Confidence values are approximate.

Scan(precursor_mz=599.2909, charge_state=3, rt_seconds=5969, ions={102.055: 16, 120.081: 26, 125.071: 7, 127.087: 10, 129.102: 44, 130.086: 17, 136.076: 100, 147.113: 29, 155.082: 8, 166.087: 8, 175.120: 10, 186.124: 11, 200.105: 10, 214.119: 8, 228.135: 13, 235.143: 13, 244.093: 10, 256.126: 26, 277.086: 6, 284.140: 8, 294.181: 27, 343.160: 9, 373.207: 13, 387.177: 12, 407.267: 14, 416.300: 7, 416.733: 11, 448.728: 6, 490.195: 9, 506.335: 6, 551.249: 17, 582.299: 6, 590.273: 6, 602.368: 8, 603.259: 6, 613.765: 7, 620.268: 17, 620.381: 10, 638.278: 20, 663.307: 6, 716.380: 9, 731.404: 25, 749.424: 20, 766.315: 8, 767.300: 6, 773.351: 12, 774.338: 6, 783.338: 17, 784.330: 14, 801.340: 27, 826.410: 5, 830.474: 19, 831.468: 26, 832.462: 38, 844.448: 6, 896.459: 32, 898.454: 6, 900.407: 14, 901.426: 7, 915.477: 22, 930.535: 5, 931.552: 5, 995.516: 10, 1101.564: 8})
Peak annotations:
m/z 102.055: E immonium
m/z 120.081: F immonium
m/z 129.102: y1-H2O
m/z 130.086: y1-NH3
m/z 136.076: Y immonium
m/z 147.113: y1
m/z 186.124: int. NV-CO
m/z 214.119: int. NV
m/z 244.093: int. EN
m/z 256.126: b2-NH3
m/z 277.086: int. M[+15.9949]E
m/z 294.181: y2
m/z 343.160: int. ENV
m/z 407.267: y3
m/z 416.733: y7-CH4SO++
m/z 448.728: y7++
m/z 490.195: int. VM[+15.9949]EN
m/z 506.335: y4
m/z 551.249: b4
m/z 620.268: b5-H2O
m/z 620.381: y5
m/z 638.278: b5
m/z 731.404: y6-H2O
m/z 749.424: y6
m/z 773.351: a6
m/z 783.338: b6-H2O
m/z 784.330: b6-NH3
m/z 801.340: b6
m/z 826.410: y13++
m/z 832.462: y7-CH4SO
m/z 896.459: y7
m/z 900.407: b7
m/z 995.516: y8
What it could be:
1. [+57.0215]-SKYDSYVM[+15.9949]ENVLFK (weak, 50%)
2. SK[+57.0215]YDSYVM[+15.9949]ENVLFK (very weak, 30%)
3. SKYD[+57.0215]SYVM[+15.9949]ENVLFK (very weak, 5%)
The fragments leave the site open.
Protein: Probable 2-methylcitrate dehydratase (PDH1, Q12428)
Residues: 302-315
Taxon: Saccharomyces cerevisiae
Observed mass: 1794.851 Da

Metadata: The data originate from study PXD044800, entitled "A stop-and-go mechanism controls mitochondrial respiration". Biological source: Saccharomyces cerevisiae. The proteins were cleaved with trypsin. Spectra were acquired on Orbitrap Exploris 480.